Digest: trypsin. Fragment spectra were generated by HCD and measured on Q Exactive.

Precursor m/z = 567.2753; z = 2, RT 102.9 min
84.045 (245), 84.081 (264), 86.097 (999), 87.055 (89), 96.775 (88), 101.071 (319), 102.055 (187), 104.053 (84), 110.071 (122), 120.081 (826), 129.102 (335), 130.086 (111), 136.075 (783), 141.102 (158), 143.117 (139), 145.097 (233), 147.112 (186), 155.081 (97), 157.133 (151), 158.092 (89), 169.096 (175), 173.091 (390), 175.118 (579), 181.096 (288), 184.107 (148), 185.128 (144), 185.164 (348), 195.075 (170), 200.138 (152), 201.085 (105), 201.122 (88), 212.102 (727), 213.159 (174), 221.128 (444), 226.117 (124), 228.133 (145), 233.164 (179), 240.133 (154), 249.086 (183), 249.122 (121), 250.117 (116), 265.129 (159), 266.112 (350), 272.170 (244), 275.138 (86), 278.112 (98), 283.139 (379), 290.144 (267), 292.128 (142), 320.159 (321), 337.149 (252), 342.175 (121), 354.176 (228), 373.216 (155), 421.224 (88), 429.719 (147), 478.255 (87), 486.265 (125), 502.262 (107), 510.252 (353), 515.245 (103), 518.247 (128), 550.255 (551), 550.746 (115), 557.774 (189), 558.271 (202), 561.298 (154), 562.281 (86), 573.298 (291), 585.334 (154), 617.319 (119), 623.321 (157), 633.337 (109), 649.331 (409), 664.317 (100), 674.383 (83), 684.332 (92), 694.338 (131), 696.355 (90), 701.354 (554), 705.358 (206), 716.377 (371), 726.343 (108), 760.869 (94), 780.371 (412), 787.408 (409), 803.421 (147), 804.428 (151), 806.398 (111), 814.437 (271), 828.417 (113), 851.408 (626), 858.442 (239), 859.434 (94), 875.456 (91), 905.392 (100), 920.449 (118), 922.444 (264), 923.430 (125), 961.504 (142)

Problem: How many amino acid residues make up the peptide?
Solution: It contains 10 residues.

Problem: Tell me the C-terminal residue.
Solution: Arginine, i.e. R.

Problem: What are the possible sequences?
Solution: NPAAMVEVM[Oxidation]R
Probability correct: 0.99

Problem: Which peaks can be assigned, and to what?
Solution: 212.102 is b2, 851.408 is y7, 175.118 is y1, 780.371 is y6, 649.331 is y5, 787.408 is y7-CH4SO, 283.139 is b3, 716.377 is y6-CH4SO, 510.252 is y9++, 266.112 is b3-NH3, 922.444 is y8, 337.149 is b4-NH3, 84.045 is imm(E-H2O), 858.442 is y8-CH4SO, 354.176 is b4, 558.271 is precursor-H2O++, 102.055 is imm(E), 195.075 is b2-NH3, 265.129 is b3-H2O, 240.133 is int PAA, 585.334 is y5-CH4SO, 184.107 is a2, 486.265 is y4-CH4SO, 87.055 is a1, 158.092 is y1-NH3, 421.224 is y3, 478.255 is y9-CH4SO++, 104.053 is imm(M)